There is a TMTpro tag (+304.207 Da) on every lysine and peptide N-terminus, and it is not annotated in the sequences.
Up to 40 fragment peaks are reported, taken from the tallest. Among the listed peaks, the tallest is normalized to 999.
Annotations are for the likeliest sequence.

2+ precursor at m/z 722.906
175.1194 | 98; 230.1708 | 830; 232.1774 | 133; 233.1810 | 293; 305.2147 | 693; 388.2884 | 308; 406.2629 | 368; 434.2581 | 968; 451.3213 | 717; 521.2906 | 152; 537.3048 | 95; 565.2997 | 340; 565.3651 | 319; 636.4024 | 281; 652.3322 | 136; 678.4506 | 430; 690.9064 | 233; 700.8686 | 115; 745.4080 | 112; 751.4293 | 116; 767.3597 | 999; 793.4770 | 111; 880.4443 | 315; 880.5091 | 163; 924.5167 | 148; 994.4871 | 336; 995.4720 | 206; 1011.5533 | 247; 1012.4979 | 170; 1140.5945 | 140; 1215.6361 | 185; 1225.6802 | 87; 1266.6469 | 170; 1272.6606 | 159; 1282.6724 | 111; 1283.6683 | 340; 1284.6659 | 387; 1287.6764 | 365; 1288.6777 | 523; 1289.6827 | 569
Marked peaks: 767.3597 = b4, 434.2581 = b1, 451.3213 = y1, 305.2147 = cleaved tag, 678.4506 = y3, 406.2629 = a1, 565.2997 = b2, 994.4871 = b6, 565.3651 = y2, 880.4443 = b5, 1011.5533 = y6, 880.5091 = y5, 652.3322 = b3, 793.4770 = y4, 537.3048 = a2
Rank 1: EMSDLNK (prob. 99%)
Mods: only the fixed ones; Calculated mass: 1443.7889 Da; Cleavages seen: 6 of 6; Observed mass: 1443.797 Da

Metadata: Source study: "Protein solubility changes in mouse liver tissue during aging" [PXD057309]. Organism of origin: Mus musculus. Recorded for this sample: run type: fraction series; material: liver; fraction: 31. The digest was prepared with trypsin. Measured on Orbitrap Exploris 480 (HCD).